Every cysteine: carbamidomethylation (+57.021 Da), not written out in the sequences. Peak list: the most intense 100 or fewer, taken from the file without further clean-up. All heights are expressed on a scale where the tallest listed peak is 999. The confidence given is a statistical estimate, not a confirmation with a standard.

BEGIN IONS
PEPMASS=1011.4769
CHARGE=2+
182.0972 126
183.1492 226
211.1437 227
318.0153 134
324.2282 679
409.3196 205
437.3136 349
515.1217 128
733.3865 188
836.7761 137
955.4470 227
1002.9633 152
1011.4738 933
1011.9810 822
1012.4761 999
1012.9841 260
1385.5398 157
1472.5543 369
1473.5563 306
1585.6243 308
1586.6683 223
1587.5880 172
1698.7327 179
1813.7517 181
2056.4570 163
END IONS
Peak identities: no ion series assigned
Likeliest peptide: unidentified
Observed mass: 2020.939 Da

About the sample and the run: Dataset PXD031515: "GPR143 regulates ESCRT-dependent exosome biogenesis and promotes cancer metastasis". Derived from Homo sapiens. Acquired on Q Exactive.